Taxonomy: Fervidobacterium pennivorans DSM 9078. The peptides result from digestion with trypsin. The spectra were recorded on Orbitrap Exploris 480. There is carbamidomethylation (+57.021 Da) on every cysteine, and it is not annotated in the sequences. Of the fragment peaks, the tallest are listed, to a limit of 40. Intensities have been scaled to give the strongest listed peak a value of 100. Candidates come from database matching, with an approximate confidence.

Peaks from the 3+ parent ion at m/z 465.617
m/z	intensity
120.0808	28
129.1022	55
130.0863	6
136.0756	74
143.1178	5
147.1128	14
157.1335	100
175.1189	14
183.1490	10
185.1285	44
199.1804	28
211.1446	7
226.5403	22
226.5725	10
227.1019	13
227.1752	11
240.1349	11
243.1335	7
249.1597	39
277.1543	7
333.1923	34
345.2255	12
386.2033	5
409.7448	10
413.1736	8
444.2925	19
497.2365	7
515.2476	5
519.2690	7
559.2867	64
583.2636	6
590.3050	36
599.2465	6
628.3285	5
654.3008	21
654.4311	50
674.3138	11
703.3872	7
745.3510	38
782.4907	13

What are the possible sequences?
ILEEKQPLVAVR (0.99)

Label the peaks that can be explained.
175.1189 (y1), 345.2255 (y3), 444.2925 (y4), 654.4311 (y6), 782.4907 (y7), 227.1752 (b2), 199.1804 (a2)

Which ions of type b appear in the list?
b2.

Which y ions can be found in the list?
y1, y3, y4, y6 and y7.

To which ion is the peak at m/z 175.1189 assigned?
At m/z 175.1189: y1, corresponding to the last residue (R), charge 1+.